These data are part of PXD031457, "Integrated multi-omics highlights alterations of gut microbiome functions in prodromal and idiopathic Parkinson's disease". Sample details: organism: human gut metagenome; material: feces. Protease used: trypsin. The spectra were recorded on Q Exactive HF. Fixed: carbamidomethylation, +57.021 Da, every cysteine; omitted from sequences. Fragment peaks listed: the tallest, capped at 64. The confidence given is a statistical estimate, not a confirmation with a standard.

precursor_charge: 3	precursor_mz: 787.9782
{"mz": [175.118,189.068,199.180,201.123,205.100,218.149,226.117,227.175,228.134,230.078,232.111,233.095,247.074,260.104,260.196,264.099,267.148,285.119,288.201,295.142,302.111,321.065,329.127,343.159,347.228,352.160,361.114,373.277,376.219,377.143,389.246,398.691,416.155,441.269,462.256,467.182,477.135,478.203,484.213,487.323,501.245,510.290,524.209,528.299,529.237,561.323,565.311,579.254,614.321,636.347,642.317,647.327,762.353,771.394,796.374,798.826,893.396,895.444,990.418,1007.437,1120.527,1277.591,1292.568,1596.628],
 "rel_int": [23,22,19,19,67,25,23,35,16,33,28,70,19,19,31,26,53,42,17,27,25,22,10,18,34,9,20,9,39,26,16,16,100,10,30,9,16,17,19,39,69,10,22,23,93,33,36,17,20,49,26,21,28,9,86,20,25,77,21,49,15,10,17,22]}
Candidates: {"GMGTCCVSGCGDINMDEENKK": "fairly confident, 90%"}
Calculated mass: 2360.9164 Da
Mass error: -1.5 ppm
Cleavages seen: 9 of 20
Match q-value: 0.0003
Precursor neutral mass: 2360.913 Da
Residues whose order the peaks leave open: G1-M2, G3-V7, S8-C10, G11-D12, N19-K21
Ion assignments: b2 = 189.068 | b4-H2O = 329.127 | y3 = 389.246 | y5 = 647.327 | y6 = 762.353 | y14²⁺ = 798.826 | y7 = 893.396 | y8-NH3 = 990.418 | y8 = 1007.437 | y9 = 1120.527 | y11 = 1292.568 | y14 = 1596.628